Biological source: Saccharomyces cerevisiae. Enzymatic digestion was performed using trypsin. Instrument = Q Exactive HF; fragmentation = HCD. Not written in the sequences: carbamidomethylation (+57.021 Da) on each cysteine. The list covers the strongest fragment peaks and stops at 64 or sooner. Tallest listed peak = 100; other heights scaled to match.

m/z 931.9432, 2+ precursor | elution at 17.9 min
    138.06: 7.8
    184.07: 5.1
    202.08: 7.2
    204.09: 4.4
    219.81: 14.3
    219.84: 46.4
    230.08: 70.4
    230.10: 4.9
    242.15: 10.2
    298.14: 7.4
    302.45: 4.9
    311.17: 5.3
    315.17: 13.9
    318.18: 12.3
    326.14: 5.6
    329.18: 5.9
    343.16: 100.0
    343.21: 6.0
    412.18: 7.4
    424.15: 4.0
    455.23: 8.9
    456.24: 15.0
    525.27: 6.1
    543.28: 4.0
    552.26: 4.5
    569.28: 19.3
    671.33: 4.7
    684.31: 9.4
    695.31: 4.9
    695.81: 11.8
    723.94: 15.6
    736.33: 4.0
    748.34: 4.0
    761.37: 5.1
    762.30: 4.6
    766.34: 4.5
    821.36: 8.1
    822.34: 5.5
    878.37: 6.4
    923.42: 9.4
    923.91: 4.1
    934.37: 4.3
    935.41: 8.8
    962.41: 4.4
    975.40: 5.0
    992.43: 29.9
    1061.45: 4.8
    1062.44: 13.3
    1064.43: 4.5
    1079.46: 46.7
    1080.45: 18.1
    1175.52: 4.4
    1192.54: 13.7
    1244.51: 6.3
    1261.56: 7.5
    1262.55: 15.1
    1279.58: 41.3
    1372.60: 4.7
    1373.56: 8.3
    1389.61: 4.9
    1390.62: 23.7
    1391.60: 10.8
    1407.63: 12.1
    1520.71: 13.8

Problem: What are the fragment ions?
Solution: 318.18 y3 +GNK, 455.23 y4 +H, 569.28 y5 +N, 684.31 y6 +D, 821.36 y7 +H, 878.37 y8 +G, 935.41 y9 +G, 992.43 y10 +G, 1079.46 y11 +S, 1192.54 y12 +L, 1279.58 y13 +S, 1407.63 y14 +Q, 1520.71 y15 +L, 230.08 b2 +ND, 343.16 b3 +I, 456.24 b4 +L, 671.33 b6 +QS, 552.26 y5-17, 975.40 y10-17, 1061.45 y11-18, 1062.44 y11-17, 1175.52 y12-17, 1261.56 y13-18, 1262.55 y13-17, 1389.61 y14-18, 695.31 y14-18^2, 326.14 b3-17, 1390.62 b14-18, 1391.60 b14-17, 202.08 a2, 315.17 a3, 923.42 parent-17^2, 242.15 internal LQ, 311.17 internal LQS-18, 329.18 internal LQS, 424.15 internal GHDN

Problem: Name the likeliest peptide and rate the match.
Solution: NDILQSLSGGGHDNHGNK, probability 0.99

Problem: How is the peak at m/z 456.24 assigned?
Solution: The ion b4 gives the peak at m/z 456.24; it corresponds to the first 4 residues (NDIL), charge 1+.

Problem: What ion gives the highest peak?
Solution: m/z 343.16 is labelled b3, which refers to the first 3 residues (NDI), charge 1+.